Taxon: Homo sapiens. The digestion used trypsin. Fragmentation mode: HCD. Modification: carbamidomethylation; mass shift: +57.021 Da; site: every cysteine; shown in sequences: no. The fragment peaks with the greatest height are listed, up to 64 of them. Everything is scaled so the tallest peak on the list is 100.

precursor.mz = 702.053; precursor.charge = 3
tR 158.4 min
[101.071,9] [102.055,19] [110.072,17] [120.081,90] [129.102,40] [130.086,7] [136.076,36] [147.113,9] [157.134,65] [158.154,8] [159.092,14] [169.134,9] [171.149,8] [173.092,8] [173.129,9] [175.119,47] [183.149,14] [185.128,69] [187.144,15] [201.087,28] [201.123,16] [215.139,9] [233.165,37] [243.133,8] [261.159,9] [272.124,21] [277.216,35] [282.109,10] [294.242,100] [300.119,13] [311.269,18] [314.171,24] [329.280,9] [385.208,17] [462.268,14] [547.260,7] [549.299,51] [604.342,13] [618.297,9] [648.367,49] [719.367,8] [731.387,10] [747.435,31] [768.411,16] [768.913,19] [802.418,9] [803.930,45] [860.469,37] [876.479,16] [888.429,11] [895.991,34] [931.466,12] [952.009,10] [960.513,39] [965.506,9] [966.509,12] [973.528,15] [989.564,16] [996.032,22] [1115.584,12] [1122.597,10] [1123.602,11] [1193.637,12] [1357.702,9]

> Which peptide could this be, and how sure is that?
LAEALAFRQDLEVVSSTVR
P(correct): 99%
Could also be: -

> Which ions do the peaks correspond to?
120.081 (F immonium); 185.128 (b2+); 157.134 (a2+); 549.299 (y5+); 648.367 (y6+); 175.119 (y1+); 803.930 (y14++); 960.513 (y17++); 860.469 (y15++); 895.991 (y16++); 747.435 (y7+); 201.087 (int. AE); 314.171 (b3+); 996.032 (y18++); 272.124 (int. AEA); 768.913 (y13++ isotope); 102.055 (E immonium); 385.208 (b4+); 201.123 (int. TV); 876.479 (y8+); 989.564 (y9+); 768.411 (y13++); 462.268 (y4+); 1115.584 (b10+); 173.129 (int. TV-CO); 1357.702 (b12+); 101.071 (Q immonium); 215.139 (int. LE-CO); 243.133 (int. LE); 173.092 (int. AE-CO); 547.260 (int. FRQD)

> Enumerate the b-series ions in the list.
b2, b3, b4, b10 and b12.

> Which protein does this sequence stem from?
Integrator complex subunit 1 (INTS1, Q8N201), residues 1504 to 1522.

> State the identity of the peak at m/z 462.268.
Identity of m/z 462.268: y4+ - the last 4 residues (STVR), charge 1+.